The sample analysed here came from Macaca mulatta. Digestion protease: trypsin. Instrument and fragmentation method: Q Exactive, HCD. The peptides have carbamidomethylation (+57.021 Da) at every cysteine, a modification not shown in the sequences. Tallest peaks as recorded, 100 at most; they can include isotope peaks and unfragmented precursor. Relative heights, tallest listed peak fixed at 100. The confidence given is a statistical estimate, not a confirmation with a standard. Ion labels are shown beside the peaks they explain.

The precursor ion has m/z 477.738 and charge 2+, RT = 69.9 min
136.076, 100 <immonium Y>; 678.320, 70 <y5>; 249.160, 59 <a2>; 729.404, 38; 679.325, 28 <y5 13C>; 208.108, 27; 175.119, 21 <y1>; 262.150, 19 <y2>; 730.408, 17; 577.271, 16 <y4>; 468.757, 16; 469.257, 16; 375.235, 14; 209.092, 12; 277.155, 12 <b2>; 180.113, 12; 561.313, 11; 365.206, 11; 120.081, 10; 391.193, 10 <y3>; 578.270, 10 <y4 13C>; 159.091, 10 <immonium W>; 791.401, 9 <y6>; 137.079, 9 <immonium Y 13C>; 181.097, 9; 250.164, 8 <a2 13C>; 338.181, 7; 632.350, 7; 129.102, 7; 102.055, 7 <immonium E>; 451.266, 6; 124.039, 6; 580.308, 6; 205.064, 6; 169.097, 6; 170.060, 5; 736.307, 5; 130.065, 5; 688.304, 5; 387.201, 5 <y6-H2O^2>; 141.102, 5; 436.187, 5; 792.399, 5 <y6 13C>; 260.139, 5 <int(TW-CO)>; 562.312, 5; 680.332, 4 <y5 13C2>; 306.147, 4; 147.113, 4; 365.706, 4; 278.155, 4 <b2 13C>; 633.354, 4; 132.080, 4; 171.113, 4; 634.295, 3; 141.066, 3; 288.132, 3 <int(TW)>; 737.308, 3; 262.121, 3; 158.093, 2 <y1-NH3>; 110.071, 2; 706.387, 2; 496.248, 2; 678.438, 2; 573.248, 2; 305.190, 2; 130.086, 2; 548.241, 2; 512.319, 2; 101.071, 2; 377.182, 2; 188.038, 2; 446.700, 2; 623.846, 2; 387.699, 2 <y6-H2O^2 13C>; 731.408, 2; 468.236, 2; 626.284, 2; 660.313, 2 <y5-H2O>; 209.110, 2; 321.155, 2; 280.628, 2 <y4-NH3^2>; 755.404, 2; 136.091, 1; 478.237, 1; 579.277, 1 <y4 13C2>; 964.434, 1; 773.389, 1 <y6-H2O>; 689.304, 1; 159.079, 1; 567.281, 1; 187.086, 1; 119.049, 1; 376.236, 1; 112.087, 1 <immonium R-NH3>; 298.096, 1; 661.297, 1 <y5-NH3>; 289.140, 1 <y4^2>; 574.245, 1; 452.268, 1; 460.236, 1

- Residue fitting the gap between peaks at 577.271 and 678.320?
  The match is threonine (T): gap 101.049, residue mass 101.048.

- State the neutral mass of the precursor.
  Computed: 953.461 Da. Method: (m/z − 1.00728) × 2.

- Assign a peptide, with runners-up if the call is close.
  YLTWESR [99%]

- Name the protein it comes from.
  Ig-like domain-containing protein (H9H2V9), residues 276 to 282 (shared; other genes: 1).